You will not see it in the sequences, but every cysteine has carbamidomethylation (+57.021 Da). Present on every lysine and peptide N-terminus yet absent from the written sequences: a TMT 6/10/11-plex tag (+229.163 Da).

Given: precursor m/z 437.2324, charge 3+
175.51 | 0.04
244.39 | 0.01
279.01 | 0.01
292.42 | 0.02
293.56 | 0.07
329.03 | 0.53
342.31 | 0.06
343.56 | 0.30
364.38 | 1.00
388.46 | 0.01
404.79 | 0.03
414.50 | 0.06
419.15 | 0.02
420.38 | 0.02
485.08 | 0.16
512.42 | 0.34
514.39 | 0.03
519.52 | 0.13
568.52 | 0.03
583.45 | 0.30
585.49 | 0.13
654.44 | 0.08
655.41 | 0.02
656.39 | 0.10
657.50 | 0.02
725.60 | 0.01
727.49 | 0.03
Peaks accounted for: y(1) +R = 175.51, y(2) +S[Phospho] = 342.31, y(4) +AV = 512.42, y(5) +A = 583.45, y(6) +A = 654.44, b(4) = 514.39, b(5) +A = 585.49, b(5)++ = 293.56, b(6) +A = 656.39, b(6)++ = 329.03, b(7) +A = 727.49, b(7)++ = 364.38, b(10)++ +AAV = 485.08, y(2)-H3PO4 = 244.39, y(3)-H3PO4 = 343.56, y(4)-H3PO4 = 414.50, b(11)-H3PO4++ = 519.52, p-H3PO4+++ = 404.79, y(6) iso1 = 655.41, b(6) iso1 = 657.50
Sequence: AAAAAAAAAVS[Phospho]R
ID confidence: 99%
Mods: phosphorylation on S11 | Chemical formula: C49[13C]4H94N16[15N]O19P | Monoisotopic mass: 1308.6754 Da | Precursor error: -0.0 ppm | Bonds covered: 7 of 11 | Protein match: E3 ubiquitin-protein ligase ZFP91 (ZFP91, Q96JP5) | Location: 59-70 | Species: Homo sapiens | Measured neutral mass: 1308.675 Da | Residues whose order the peaks leave open: A1-A4, A9-V10

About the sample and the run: Organism of origin: Homo sapiens. Digestion was done with trypsin. For these measurements the instrument was Orbitrap Fusion Lumos. MS2 resolution: low (0.5 m/z tolerance).